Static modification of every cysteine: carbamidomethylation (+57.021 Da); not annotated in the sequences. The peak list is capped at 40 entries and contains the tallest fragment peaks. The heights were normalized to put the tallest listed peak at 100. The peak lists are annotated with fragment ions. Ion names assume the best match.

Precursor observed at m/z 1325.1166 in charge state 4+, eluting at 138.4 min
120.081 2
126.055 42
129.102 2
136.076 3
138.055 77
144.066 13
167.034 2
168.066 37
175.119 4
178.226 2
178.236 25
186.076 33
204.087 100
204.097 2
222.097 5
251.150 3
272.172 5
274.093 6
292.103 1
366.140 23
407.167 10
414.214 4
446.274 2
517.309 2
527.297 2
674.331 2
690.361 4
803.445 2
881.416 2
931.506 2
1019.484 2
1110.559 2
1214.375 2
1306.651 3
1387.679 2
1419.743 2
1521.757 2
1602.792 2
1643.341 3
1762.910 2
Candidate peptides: unassigned

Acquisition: Source species: Homo sapiens. Sample conditions: material: nucleus pulposus; treatment: ex vivo explant culture with heavy arginine and lysine in hypoxia (1% oxygen); time: 7 days; medium: arginine- and lysine-free alpha-MEM with 10% dialysed FBS, Arg6 and Lys4. Digestion of the proteins employed trypsin. Setup: Orbitrap Fusion Lumos, HCD.